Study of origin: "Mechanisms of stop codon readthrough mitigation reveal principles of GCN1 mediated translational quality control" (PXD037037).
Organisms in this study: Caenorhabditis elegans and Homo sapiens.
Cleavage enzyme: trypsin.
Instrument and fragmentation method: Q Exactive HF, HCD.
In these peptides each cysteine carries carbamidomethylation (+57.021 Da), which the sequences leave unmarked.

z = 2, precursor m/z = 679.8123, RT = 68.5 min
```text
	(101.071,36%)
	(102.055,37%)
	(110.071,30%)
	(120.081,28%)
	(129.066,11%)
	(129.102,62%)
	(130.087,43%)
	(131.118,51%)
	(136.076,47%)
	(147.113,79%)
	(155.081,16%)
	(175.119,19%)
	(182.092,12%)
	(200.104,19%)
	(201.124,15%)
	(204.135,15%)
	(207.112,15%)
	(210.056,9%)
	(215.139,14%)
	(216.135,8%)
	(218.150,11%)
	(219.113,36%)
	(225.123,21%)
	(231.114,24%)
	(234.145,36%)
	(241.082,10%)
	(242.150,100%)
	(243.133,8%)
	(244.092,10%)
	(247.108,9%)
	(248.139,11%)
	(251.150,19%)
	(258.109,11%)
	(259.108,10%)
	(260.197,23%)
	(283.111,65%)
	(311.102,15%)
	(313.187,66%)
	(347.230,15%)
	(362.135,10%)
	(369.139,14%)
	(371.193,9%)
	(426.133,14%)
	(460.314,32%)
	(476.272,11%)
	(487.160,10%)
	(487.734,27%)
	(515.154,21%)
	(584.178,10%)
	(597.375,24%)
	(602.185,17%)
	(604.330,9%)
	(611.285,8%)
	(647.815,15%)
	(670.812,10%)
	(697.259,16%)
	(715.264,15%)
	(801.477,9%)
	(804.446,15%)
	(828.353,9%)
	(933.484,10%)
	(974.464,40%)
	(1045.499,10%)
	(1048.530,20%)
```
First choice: M(+15.99)YDESLQEISK (99%)
Modified residues: oxidation on M1; Formula: C57H91N13O23S; Calculated mass: 1357.6071 Da; Order not shown by the fragments: M1-D3, S5-L6
Labelled peaks:
y1	147.113
a2	283.111
y1-H2O	129.102
imm(Y)	136.076
y1-NH3	130.087
imm(E)	102.055
y2	234.145
imm(Q)	101.071
parent-CH4SO++	647.815
y7	804.446
y3	347.230
b3	426.133
y4	476.272
parent-H2O++	670.812
y8	933.484
b3-CH4SO	362.135
y5	604.330
LQE internal	371.193
b2-CH4SO	247.108
y2-H2O	216.135